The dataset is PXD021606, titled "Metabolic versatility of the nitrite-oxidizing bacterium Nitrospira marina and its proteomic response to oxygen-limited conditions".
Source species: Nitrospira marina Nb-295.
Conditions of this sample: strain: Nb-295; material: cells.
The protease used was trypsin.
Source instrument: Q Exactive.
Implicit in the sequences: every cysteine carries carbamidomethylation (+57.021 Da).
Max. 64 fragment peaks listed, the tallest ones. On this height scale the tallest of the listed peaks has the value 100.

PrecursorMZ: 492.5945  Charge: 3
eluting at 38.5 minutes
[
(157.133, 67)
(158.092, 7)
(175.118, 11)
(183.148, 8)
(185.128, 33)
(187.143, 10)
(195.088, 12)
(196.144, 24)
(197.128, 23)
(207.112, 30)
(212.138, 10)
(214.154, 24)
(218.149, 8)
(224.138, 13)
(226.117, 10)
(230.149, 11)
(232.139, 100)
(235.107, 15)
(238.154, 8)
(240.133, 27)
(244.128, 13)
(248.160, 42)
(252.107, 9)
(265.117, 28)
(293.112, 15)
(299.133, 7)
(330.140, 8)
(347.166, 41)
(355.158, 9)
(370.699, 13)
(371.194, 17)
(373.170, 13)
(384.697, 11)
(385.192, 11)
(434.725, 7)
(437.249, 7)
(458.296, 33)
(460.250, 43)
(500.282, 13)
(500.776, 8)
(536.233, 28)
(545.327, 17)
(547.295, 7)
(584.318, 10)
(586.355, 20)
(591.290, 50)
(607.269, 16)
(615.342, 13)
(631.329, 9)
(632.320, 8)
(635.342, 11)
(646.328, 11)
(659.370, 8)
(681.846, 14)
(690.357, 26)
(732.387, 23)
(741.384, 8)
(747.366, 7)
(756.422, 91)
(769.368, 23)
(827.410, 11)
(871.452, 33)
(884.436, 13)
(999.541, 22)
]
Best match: LAYEKDPNSPLTK
ID confidence: 70%
Competing matches: LAYEKDPNSPITK (30%)
The I/L forms fit the peaks equally well.
Explained peaks, assuming the first: 248.160 = y(2); 458.296 = y(4); 545.327 = y(5); 659.370 = y(6); 756.422 = y(7); 871.452 = y(8); 999.541 = y(9); 646.328 = y(11)^2; 681.846 = y(12)^2; 185.128 = b(2); 230.149 = y(2)-18; 157.133 = a(2); 299.133 = internal-PNS; 355.158 = internal-EKD-18; 373.170 = internal-EKD; 536.233 = internal-YEKD